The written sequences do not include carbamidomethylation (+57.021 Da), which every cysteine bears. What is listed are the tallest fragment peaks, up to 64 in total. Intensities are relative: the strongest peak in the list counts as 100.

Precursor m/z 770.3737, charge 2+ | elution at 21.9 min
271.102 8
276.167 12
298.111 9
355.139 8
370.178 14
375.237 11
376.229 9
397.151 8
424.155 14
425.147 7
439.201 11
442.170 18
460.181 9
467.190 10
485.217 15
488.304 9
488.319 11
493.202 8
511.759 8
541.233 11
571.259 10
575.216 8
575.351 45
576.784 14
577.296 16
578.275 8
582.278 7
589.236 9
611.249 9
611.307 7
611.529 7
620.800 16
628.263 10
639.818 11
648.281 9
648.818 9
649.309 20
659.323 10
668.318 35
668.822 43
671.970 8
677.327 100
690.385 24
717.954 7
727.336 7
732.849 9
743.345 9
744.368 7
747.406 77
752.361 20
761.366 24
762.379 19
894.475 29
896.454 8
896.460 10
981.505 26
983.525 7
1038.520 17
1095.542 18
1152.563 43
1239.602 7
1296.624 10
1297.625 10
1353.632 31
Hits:
1. SVGGSGGGSFGDSLVTR	0.99
Mods: none; Formula: C63H102N20O25; Theoretical neutral mass: 1538.7325 Da; Precursor mass error: +0.2 ppm; Matched intensity: 62%; Backbone bonds with an ion: 14 of 16; Precursor neutral mass: 1538.733 Da; Residues the ladder does not order: S1-V2, T16-R17
Interpreted peaks: 276.167 (y2), 370.178 (b5-H2O), 375.237 (y3), 488.319 (y4), 541.233 (b8-H2O), 575.351 (y5), 576.784 (y12++), 611.307 (y13-H2O++), 628.263 (b9-H2O), 639.818 (y14-H2O++), 648.818 (y14++), 668.318 (y15-H2O++), 668.822 (y15-NH3++), 677.327 (y15++), 690.385 (y6), 747.406 (y7), 761.366 (p-H2O++), 894.475 (y8), 981.505 (y9), 1038.520 (y10), 1095.542 (y11), 1152.563 (y12), 1239.602 (y13), 1296.624 (y14), 1297.625 (y14 13C), 1353.632 (y15)

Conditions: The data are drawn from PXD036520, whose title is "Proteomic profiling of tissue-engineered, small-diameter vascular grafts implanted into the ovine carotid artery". The sample originates from Ovis aries. Digest: trypsin. Note that the instrument was timsTOF Pro.